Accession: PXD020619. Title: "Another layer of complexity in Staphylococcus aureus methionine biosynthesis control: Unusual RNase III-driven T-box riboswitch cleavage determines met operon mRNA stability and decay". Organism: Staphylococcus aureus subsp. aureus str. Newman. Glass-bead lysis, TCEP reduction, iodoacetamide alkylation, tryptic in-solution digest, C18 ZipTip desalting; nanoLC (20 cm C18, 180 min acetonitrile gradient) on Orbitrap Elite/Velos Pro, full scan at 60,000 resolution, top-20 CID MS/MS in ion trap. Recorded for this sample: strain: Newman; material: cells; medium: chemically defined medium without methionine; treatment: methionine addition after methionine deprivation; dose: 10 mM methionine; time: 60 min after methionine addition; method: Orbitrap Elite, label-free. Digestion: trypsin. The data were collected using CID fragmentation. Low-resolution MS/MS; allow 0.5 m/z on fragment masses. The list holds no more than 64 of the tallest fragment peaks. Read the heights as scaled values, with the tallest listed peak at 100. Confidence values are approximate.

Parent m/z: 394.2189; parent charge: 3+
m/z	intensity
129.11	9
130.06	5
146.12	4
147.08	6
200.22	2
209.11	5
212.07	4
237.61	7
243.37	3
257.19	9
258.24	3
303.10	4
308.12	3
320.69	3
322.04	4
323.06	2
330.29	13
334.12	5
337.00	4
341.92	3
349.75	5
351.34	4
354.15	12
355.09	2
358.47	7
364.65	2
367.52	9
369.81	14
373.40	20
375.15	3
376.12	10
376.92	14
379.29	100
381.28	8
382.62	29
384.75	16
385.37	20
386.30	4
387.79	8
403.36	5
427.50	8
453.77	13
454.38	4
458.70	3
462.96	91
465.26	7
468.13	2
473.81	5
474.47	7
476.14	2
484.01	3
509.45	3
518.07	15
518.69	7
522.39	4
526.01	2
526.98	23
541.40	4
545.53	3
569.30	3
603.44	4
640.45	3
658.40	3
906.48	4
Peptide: [Carbamidomethyl]-AQAHIEAGAKK (confidence 85%)
Modifications: carbamidomethylation on the N-terminus | Theoretical neutral mass: 1179.6360 Da | Matched intensity: 37% | Bonds covered: 9 of 10 | Order not fixed by the main ion series: G8-A9
Assigned peaks: y9^2+ 462.96; y10^2+ 526.98; y4-H2O 385.37; b10^2+ or y10-H2O^2+ 518.07; b9^2+ or y9-H2O^2+ 453.77; b6^2+ 354.15; b2 257.19; y8^2+ 427.50; y5 474.47; b4 465.26; y1 147.08; y4 403.36; b9 906.48; y6 603.44